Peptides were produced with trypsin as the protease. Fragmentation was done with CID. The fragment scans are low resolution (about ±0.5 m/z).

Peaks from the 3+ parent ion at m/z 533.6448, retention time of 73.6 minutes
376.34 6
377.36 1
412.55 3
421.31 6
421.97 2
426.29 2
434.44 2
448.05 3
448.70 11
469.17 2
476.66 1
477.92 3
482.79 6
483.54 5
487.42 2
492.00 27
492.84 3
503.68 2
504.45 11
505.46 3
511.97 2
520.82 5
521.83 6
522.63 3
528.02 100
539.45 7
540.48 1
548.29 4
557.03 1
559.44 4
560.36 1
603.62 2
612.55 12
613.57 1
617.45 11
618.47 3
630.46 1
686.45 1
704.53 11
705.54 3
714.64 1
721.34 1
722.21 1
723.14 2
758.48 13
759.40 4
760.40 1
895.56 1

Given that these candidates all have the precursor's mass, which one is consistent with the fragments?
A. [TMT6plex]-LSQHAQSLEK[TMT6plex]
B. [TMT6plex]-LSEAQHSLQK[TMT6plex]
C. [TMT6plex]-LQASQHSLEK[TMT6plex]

B, that is, [TMT6plex]-LSEAQHSLQK[TMT6plex].

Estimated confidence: 0.99
Annotation: 528.02 [parent-H2O+++], 492.00 [b7++], 758.48 [b5], 612.55 [b9++], 448.70 [b6++], 504.45 [y2], 617.45 [y3], 704.53 [y4], 376.34 [y1], 421.31 [y5++], 520.82 [y7++], 759.40 [b5 iso1], 548.29 [b8++], 559.44 [b3], 705.54 [y4 iso1], 505.46 [y2 iso1], 618.47 [y3 iso1], 377.36 [y1 iso1], 560.36 [b3 iso1], 895.56 [b6]